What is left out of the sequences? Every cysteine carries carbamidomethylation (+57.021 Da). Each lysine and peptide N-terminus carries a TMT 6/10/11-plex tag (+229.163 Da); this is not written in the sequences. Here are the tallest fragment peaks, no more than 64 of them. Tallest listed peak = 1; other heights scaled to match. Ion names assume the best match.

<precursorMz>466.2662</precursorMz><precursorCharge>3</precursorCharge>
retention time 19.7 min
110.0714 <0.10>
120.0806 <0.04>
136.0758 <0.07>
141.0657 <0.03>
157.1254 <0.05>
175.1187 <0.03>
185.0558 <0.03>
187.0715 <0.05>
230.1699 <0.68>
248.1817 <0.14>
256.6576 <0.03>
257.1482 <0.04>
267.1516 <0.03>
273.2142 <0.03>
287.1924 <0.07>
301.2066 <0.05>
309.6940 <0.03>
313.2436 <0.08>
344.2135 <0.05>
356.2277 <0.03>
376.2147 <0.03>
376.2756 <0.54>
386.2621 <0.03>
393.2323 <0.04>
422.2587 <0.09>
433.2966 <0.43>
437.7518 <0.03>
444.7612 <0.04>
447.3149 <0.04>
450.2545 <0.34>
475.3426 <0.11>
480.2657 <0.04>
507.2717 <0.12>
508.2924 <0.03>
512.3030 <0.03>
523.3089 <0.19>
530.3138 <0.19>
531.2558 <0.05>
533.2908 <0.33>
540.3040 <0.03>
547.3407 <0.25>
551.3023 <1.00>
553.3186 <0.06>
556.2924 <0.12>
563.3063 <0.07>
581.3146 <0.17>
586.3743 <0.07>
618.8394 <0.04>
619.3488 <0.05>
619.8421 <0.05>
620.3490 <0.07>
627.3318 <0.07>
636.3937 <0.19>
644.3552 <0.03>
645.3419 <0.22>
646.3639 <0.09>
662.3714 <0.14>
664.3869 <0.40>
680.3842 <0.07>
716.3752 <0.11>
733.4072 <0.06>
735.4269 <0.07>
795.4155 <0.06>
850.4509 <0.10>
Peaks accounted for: y1 (376.2756); y2 (433.2966); y3 (547.3407); y4 (662.3714); y5 (733.4072); b1 (287.1924); b2 (450.2545); b3 (551.3023); b4 (664.3869); b5 (735.4269); b6 (850.4509); y3-NH3 (530.3138); y4-H2O (644.3552); y4-NH3 (645.3419); y5-NH3 (716.3752); b3-H2O (533.2908); a2 (422.2587); a3 (523.3089); a4 (636.3937); int. AD (187.0715); Y immonium (136.0758); whole tag (230.1699)
Call: GYTLADNGK (confident)
Chemical formula: C56[13C]8H103N13[15N]2O19 | Theoretical neutral mass: 1395.7764 Da | Precursor mass error: +0.3 ppm | Intensity explained: 70% | Bonds covered: 8 of 8 | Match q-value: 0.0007 | Protein: Coagulation factor X (F10, P00742) | Species: Homo sapiens | Residues whose order the peaks leave open: none

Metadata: Organism of origin: Homo sapiens. Sample details: material: vitreous humor. The protease here was trypsin. Instrument and fragmentation method: Orbitrap Exploris 480, HCD.